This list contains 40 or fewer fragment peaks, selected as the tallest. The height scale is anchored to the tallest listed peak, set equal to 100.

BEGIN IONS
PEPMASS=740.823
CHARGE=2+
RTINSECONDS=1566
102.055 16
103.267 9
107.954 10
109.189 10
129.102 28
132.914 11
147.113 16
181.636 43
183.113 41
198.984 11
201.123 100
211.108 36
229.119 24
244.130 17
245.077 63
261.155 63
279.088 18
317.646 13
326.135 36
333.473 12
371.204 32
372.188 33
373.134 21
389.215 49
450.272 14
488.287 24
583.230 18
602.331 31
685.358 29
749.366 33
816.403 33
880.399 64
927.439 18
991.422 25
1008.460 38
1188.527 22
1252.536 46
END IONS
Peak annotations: 201.123 = a2, 880.399 = y7, 261.155 = y2, 245.077 = int(DE), 389.215 = y3, 1252.536 = y10, 1008.460 = y8, 211.108 = b2-H2O, 326.135 = b3-H2O, 816.403 = y7-CH4SO, 749.366 = y6, 372.188 = y3-NH3, 371.204 = y3-H2O, 602.331 = y5, 129.102 = y1-H2O, 991.422 = y8-NH3, 488.287 = y4, 229.119 = b2, 1188.527 = y10-CH4SO, 373.134 = int(DEQ), 583.230 = b5-H2O, 244.130 = y2-NH3, 102.055 = a1, 147.113 = y1
Proposed peptide: EVDEQMM[Oxidation]NVQNK [98%]
Modifications: oxidation on M7
Chemical formula: C58H97N17O24S2
Calculated mass: 1479.6334 Da
Explained intensity: 78%
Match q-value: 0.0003
Observed mass: 1479.631 Da

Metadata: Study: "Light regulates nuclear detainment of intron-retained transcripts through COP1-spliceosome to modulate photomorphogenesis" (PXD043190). Origin (species): Arabidopsis thaliana. Sample details: genotype: DCS2 overexpression (YFP tag); treatment: immunoprecipitation bait DCS2 (YFP tag). Digest: trypsin. For these measurements the instrument was Orbitrap Fusion and fragmentation was done by HCD.